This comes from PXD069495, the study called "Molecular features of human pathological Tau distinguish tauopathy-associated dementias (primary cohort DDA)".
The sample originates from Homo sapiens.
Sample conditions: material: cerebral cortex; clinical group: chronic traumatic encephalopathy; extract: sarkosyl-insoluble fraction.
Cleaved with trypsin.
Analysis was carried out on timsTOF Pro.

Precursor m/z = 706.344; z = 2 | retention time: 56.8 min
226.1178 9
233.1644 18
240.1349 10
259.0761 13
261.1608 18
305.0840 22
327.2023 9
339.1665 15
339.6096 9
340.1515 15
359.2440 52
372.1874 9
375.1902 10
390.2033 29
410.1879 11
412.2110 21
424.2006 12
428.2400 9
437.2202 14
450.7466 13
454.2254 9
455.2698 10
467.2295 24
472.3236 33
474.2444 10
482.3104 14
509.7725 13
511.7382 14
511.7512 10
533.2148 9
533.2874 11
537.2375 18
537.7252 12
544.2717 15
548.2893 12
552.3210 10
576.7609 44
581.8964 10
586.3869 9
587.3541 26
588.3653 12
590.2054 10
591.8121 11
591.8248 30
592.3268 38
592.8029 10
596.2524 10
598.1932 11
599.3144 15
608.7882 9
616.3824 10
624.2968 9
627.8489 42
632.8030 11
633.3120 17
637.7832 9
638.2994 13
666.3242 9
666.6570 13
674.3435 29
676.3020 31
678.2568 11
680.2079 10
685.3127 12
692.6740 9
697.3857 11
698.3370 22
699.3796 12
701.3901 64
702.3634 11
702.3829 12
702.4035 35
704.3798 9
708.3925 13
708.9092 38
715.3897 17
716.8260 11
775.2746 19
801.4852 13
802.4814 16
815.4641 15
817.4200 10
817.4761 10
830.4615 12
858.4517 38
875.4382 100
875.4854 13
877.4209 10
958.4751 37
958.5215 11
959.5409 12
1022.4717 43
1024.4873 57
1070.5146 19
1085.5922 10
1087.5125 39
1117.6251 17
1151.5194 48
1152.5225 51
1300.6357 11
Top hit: FLEM(ox)C(pam)NDLLAR
Match confidence: near certain
Elemental formula: C60H98N16O19S2
Theoretical neutral mass: 1410.6636 Da
Share of listed intensity explained: 34%
Residues the ladder does not order: L9-R11
Explained peaks: 359.2440 (y3) | 472.3236 (y4) | 587.3541 (y5) | 701.3901 (y6) | 875.4382 (y7) | 1022.4717 (y8) | 511.7382 (y8++) | 1151.5194 (y9) | 632.8030 (y10++) | 261.1608 (b2) | 390.2033 (b3) | 537.2375 (b4) | 958.4751 (y8-CH4SO) | 1087.5125 (y9-CH4SO) | 624.2968 (y10-NH3++) | 372.1874 (b3-H2O) | 233.1644 (a2) | 674.3435 (precursor-CH4SO++) | 1152.5225 (y9 iso1)